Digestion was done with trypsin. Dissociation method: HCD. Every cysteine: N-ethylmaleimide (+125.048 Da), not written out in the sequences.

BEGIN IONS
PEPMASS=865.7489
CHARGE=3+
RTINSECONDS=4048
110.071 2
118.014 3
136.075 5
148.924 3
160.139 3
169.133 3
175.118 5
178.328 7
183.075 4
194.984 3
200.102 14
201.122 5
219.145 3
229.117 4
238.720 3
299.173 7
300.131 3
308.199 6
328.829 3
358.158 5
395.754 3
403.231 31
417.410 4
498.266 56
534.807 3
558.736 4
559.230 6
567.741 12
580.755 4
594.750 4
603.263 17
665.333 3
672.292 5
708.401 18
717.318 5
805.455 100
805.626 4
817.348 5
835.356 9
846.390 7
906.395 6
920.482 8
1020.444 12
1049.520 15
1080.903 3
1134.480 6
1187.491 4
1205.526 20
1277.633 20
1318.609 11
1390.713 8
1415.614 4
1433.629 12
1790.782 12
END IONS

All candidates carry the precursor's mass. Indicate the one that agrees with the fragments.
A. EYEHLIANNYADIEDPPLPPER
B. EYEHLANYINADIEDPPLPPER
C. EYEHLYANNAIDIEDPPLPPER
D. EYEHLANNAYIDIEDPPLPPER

C = EYEHLYANNAIDIEDPPLPPER.

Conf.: 0.99
Fragment ions: [(175.118, "y(1)"), (498.266, "y(4)"), (708.401, "y(6)"), (805.455, "y(7)"), (403.231, "y(7)++"), (920.482, "y(8)"), (1049.520, "y(9)"), (1277.633, "y(11)"), (1390.713, "y(12)"), (672.292, "b(5)"), (835.356, "b(6)"), (906.395, "b(7)"), (1020.444, "b(8)"), (1134.480, "b(9)"), (567.741, "b(9)++"), (1205.526, "b(10)"), (603.263, "b(10)++"), (1318.609, "b(11)"), (1433.629, "b(12)"), (717.318, "b(12)++"), (1790.782, "b(15)"), (817.348, "b(6)-H2O"), (558.736, "b(9)-H2O++"), (559.230, "b(9)-NH3++"), (594.750, "b(10)-NH3++"), (1415.614, "b(12)-H2O"), (201.122, "internal-ID-CO"), (229.117, "internal-ID"), (299.173, "internal-NAI"), (300.131, "internal-ANN"), (308.199, "internal-PPL"), (358.158, "internal-DIE"), (110.071, "imm(H)"), (136.075, "imm(Y)")]